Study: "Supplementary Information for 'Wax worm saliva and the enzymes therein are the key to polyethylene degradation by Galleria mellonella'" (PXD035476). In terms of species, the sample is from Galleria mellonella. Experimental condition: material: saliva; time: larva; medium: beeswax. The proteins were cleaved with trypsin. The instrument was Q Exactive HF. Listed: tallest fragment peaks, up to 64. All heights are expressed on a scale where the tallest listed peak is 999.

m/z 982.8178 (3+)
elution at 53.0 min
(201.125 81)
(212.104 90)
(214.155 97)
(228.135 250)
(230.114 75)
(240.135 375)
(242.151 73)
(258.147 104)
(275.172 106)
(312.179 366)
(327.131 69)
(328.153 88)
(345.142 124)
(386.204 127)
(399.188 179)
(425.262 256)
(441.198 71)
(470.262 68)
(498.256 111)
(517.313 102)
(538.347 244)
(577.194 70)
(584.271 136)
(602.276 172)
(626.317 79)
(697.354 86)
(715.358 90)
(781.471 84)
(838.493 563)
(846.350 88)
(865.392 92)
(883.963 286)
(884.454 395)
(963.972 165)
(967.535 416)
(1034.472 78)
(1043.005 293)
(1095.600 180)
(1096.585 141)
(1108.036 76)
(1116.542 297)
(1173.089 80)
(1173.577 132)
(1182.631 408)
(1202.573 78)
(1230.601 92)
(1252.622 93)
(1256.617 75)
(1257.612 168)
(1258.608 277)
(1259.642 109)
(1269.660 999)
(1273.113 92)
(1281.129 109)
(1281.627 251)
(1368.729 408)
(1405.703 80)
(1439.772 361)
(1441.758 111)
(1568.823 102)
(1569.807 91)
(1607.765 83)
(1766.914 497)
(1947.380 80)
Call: ASVQTDIFGTC(+57.02)PTEAVSSQEGGSVLLHR
Confidence in the match: 0.99
Also possible: none found
Mods: carbamidomethylation on C11
Chemical formula: C124H200N36O45S
Calculated mass: 2945.4189 Da
Share of listed intensity explained: 76%
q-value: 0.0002
Protein: Apolipophorin isoform X1 (LOC113521068, A0A6J1X726)
Species: Galleria mellonella
Order taken from the database: A1-V3, G9-T10, P12-T13, G22-V24, H27-R28
Ion assignments:
internal QT-H2O 212.104
internal VQ 228.135
internal QT 230.114
b3-H2O 240.135
b3 258.147
y2 312.179
internal QTD-H2O 327.131
internal PTE 328.153
internal QTD 345.142
b4 386.204
internal PTEA 399.188
y3 425.262
internal PTEAV 498.256
y4 538.347
b6-H2O 584.271
b6 602.276
y12-H2O²⁺ 626.317
b7-H2O 697.354
b7 715.358
y7 781.471
y8 838.493
y17²⁺ 883.963
y18²⁺ 963.972
y9 967.535
y20²⁺ 1043.005
y10 1095.600
y21-NH3²⁺ 1108.036
y21²⁺ 1116.542
y22²⁺ 1173.089
y11 1182.631
y23²⁺ 1230.601
y12-NH3 1252.622
y12 1269.660
y24²⁺ 1281.129
y24²⁺+i 1281.627
y13 1368.729
y14 1439.772
y15 1568.823
y17 1766.914